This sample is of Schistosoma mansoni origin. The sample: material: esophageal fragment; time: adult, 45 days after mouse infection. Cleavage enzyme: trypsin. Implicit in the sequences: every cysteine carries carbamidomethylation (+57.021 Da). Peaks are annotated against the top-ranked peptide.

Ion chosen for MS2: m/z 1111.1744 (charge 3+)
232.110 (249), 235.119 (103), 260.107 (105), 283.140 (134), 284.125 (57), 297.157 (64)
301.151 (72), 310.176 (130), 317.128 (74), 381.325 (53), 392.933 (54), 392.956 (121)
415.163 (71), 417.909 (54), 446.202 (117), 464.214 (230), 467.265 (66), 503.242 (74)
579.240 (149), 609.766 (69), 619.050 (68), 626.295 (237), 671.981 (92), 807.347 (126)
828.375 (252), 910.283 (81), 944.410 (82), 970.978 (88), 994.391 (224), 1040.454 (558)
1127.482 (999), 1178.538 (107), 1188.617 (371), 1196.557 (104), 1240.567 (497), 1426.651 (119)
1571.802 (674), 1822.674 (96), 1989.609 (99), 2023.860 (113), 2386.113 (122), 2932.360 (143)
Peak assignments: 1127.482: y10, 1040.454: y9, 1240.567: y11, 828.375: y7, 626.295: y5, 464.214: b4, 579.240: b5, 283.140: b3-H2O, 310.176: y2, 807.347: b7, 1426.651: y12, 446.202: b4-H2O, 1178.538: b10-H2O, 1196.557: b10, 235.119: internal-PH, 317.128: internal-MAN, 301.151: b3, 415.163: internal-PDAM, 284.125: b3-NH3
Suggested sequence: N[Deamidated]GKYDLDFKNPHSAESTWLSPDAMANMYK
Estimated probability: 90%
Measured neutral mass: 3330.501 Da
Order not fixed by the main ion series: N1-K3, L6-D7, F8-N10, P11-T17, P21-D22, A23-M24, A25-M27, Y28-K29